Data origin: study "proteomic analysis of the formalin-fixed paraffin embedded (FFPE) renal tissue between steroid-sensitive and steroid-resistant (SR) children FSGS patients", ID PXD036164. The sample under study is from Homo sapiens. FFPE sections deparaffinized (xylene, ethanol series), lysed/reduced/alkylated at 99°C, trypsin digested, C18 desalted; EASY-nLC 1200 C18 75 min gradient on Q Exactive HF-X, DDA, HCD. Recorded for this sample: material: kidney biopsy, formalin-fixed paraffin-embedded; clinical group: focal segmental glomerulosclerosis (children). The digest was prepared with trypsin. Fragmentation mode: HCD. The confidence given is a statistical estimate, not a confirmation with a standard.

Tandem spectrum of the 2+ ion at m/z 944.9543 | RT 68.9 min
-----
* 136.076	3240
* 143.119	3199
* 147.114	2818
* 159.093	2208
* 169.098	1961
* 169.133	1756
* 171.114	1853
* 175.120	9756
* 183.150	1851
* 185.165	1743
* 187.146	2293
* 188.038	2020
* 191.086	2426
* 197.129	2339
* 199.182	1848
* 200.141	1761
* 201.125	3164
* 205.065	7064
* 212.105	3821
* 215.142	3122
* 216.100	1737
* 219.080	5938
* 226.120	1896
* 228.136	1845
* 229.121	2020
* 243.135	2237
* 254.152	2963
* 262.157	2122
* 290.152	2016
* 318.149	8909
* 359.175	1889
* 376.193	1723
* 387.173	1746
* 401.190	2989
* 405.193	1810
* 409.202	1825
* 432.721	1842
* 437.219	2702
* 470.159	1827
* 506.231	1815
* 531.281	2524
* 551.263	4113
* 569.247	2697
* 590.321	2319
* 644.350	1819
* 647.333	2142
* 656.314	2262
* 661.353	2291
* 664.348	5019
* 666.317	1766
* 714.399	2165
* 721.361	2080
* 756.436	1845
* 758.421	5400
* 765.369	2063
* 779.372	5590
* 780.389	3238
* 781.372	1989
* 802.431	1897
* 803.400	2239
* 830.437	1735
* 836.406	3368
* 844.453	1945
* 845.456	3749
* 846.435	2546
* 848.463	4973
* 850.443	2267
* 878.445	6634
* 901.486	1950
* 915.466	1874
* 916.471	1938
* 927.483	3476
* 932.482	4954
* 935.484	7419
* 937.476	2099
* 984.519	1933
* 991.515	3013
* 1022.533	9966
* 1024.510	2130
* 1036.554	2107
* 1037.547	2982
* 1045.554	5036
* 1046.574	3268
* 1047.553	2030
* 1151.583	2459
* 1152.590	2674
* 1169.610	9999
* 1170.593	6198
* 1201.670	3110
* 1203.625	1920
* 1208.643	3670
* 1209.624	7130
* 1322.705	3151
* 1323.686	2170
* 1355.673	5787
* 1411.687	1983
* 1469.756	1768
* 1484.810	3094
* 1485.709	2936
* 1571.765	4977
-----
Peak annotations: 1169.61 (y10) | 1022.53 (y9) | 175.12 (y1) | 318.15 (b3) | 935.48 (y8) | 205.07 (b2) | 1355.67 (y11) | 1571.77 (y13) | 848.46 (y7) | 254.15 (b3-CH4SO) | 1152.59 (y10-NH3) | 531.28 (y4) | 1151.58 (y10-H2O) | 159.09 (W immonium) | 290.15 (a3) | 387.17 (b4-H2O) | 830.44 (y7-H2O)
ID: GM(+15.99)LSEWFSSGFLNLER
Estimated probability: 0.99
Other contenders: none
Modified residues: oxidation on M2
Calculated mass: 1887.8825 Da
Precursor error: +6.1 ppm
Matched intensity: 28%
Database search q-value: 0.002
Observed mass: 1887.894 Da
Residues whose order the peaks leave open: G1-M2, S4-E5, G10-L12, N13-E15